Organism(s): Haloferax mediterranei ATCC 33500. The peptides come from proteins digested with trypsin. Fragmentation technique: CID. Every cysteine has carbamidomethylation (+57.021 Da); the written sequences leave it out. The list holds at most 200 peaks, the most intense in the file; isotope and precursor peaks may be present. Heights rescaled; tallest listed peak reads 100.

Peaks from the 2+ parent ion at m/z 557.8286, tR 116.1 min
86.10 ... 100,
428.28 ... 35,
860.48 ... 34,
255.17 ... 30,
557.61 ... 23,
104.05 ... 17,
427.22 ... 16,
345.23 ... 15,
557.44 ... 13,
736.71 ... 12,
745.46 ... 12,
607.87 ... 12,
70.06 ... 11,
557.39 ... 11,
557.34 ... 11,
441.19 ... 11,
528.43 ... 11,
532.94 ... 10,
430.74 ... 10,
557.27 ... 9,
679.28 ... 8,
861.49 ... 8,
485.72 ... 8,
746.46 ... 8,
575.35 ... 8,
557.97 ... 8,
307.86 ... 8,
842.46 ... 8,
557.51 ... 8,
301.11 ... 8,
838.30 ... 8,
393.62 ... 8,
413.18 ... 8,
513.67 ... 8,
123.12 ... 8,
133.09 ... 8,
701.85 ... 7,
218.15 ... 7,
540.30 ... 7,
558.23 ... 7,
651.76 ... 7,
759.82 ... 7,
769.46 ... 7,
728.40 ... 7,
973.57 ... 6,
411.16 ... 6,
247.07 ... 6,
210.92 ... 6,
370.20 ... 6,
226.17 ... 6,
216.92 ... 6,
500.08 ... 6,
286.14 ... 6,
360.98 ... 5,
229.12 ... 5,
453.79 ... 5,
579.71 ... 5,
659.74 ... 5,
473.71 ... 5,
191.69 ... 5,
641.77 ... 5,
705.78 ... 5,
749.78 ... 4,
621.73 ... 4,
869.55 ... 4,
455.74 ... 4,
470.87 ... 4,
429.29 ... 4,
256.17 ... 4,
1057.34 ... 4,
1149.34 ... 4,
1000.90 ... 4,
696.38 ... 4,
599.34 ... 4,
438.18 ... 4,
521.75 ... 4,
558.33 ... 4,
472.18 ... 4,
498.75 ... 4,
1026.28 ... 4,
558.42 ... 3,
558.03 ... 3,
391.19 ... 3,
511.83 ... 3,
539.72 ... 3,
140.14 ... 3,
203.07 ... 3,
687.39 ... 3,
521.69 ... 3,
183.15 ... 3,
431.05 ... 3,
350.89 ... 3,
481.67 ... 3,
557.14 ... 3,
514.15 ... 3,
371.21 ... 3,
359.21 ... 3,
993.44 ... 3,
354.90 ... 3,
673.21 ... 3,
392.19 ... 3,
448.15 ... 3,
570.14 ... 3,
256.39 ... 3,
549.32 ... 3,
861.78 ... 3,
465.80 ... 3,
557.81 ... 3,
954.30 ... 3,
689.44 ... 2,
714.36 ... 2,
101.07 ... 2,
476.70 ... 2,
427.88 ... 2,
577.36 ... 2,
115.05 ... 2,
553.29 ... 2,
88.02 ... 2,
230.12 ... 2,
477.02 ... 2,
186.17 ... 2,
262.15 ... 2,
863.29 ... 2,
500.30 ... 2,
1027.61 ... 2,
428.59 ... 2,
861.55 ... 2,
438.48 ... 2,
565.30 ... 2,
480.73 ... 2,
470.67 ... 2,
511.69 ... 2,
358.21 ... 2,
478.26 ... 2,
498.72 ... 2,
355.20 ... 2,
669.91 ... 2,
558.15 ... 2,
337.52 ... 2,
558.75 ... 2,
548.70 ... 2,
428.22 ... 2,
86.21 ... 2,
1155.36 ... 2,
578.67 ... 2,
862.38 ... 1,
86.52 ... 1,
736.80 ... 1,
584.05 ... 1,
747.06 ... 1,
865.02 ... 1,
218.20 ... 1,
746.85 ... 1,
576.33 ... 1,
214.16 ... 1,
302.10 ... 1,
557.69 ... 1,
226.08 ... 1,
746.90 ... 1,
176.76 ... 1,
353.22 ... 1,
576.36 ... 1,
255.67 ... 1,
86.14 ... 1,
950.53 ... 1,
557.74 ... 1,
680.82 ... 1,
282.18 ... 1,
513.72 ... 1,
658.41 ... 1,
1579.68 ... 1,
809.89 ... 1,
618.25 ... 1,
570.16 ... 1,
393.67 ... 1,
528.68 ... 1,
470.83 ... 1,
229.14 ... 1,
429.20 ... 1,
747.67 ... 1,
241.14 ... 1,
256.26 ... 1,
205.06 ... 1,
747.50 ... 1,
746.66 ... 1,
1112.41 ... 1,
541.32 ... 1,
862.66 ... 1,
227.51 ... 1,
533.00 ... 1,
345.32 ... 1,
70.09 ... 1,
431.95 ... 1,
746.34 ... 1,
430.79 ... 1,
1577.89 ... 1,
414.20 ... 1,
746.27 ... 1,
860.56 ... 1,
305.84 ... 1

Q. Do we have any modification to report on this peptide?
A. Yes, this peptide has formylation on the N-terminus.

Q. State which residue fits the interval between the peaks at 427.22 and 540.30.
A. For a gap of 113.08, the match is leucine or isoleucine (L/I), with residue mass 113.08.

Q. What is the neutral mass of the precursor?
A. Evaluating 2 × (m/z − 1.00728) gives 1113.643 Da.

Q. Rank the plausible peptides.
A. [Formyl]-ILDGLFPIAK (85%)

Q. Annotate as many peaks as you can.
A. 70.06 -> P immonium; 86.10 -> L/I immonium; 218.15 -> y2; 229.12 -> int. LD; 255.17 -> b2; 256.17 -> b2 M+1; 286.14 -> int. LDG; 370.20 -> b3; 427.22 -> b4; 428.22 -> b4 M+1; 428.28 -> y4; 429.29 -> y4 M+1; 430.74 -> y8²⁺; 540.30 -> b5; 549.32 -> precursor-NH3²⁺; 575.35 -> y5; 576.36 -> y5 M+1; 745.46 -> y7; 746.46 -> y7 M+1; 842.46 -> y8-H2O; 860.48 -> y8; 950.53 -> b9-H2O; 973.57 -> y9

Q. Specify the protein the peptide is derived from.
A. A-type ATP synthase subunit A (atpA, I3R1D1), residues 221 to 230.